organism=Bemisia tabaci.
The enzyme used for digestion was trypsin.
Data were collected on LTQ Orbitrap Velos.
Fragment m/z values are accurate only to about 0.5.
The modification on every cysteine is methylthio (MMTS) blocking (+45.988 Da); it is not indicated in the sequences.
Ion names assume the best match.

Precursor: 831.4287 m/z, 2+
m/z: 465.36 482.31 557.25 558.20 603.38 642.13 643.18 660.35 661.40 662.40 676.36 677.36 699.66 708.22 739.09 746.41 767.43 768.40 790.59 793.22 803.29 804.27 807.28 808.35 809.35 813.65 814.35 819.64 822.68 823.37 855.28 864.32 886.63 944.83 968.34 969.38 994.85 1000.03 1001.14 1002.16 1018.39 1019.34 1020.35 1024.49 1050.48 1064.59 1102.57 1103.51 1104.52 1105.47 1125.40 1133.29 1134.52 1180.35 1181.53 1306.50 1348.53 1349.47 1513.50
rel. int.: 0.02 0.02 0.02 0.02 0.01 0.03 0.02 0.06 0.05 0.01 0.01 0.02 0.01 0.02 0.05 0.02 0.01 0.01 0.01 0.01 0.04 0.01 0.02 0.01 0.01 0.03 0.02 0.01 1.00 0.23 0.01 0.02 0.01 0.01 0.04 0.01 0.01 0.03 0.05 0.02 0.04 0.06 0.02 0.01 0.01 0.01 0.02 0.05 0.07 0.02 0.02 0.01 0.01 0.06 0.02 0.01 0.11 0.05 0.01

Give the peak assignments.
822.68  precursor-H2O²⁺
823.37  precursor-NH3²⁺
1348.53  y12
739.09  y13²⁺
1349.47  y12+i
968.34  y8
969.38  y8+i

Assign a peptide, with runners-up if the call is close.
QGKPAPDIFLICASR, firm

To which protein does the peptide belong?
Pseudouridine-5'-phosphatase (BEMITA_LOCUS11758, A0A9P0AJV4), residues 147 to 161.